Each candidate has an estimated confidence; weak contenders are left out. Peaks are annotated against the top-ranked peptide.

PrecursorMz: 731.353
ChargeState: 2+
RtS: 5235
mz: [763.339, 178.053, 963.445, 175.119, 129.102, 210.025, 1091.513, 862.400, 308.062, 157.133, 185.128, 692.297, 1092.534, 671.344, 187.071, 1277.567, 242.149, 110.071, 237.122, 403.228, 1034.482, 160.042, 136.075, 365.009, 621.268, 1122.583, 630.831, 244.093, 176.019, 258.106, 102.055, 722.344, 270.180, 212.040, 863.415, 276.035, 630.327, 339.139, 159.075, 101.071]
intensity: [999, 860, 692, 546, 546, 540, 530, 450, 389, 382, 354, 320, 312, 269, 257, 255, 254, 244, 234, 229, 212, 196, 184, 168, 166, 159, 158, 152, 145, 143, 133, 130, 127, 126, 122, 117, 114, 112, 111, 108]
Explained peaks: {"102.055": "imm. E", "157.133": "a2", "159.075": "int. GE-CO", "175.119": "y1", "185.128": "b2", "187.071": "int. GE", "242.149": "b3", "244.093": "int. GEG", "258.106": "int. AGE", "403.228": "y3", "621.268": "y5", "692.297": "y6", "722.344": "p-H2O²⁺", "763.339": "y7", "862.400": "y8", "963.445": "y9", "1034.482": "y10", "1091.513": "y11", "1277.567": "y13"}
Putative peptide: LAGEGATVAACDLDR
Posterior probability: 0.99
Modifications: none
Chemical formula: C59H100N18O23S
Monoisotopic mass: 1460.6929 Da
Explained intensity: 55%
Cleavages seen: 11 of 14
Protein's organism: Homo sapiens
Neutral mass: 1460.691 Da
Order taken from the database: L1-A2, C11-D12, L13-D14

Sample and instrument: Species in the dataset: Homo sapiens and Mus musculus. The peptides come from proteins digested with trypsin. Recorded on Q Exactive.